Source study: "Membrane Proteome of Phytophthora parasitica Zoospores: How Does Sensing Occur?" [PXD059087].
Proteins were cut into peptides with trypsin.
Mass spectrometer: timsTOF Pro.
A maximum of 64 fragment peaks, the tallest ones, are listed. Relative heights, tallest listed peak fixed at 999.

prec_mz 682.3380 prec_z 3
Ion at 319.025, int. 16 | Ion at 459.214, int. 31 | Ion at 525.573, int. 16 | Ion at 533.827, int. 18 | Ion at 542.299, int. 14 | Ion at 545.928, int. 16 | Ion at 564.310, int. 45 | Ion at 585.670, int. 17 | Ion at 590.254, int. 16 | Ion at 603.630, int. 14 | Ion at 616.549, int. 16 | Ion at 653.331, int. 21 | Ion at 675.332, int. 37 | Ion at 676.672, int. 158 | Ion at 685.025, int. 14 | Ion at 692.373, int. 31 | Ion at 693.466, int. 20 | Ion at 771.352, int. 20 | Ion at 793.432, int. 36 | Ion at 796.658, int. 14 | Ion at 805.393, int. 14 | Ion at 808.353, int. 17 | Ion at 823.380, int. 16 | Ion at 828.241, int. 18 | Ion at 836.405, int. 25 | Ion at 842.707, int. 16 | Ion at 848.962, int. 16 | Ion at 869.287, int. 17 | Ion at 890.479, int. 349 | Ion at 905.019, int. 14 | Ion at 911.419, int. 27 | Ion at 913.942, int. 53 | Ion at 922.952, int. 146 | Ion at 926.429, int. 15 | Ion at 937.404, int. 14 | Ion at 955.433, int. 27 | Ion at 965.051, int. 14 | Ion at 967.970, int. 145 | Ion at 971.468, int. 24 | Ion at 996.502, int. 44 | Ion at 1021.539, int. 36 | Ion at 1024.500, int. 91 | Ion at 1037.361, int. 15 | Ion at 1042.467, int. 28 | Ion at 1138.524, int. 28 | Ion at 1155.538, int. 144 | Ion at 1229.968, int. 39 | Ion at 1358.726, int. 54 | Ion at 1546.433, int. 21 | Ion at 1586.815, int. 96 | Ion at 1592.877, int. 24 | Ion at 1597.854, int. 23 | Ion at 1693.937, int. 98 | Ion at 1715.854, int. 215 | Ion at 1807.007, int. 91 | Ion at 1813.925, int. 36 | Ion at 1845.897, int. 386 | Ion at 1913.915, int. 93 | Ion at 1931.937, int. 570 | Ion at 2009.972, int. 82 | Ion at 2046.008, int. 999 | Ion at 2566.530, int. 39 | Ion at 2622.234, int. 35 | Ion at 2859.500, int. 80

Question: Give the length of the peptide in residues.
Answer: 18 residues long.

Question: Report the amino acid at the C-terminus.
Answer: K = lysine.

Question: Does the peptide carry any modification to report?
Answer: Nope.

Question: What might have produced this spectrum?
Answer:
1) LSEEDISHIMPTQGFNVK (99%)

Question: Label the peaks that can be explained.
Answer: y5 (564.31), y6 +Q (692.37), y7 +T (793.43), y8 +P (890.48), y9 +M (1021.54), y14 (1586.82), y15 +E (1715.85), y16^2 +E (922.95), y17 +S (1931.94), b4 (459.21), b8 (911.42), b9 +I (1024.50), b10 +M (1155.54), y16-H2O^2 (913.94), y17-H2O (1913.92), a9 (996.50), prec-NH3^3 (676.67)

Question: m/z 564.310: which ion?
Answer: Assignment for m/z 564.310: y5, i.e. the last 5 residues (GFNVK), charge 1+.

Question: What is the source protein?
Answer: ADP-ribosylation factor-like protein 3 (AM587_10001320, W2M668), residues 36 to 53.

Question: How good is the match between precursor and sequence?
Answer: The computed m/z is 682.3385; the error is therefore -0.7 ppm.

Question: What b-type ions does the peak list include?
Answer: b4, b8, b9 and b10.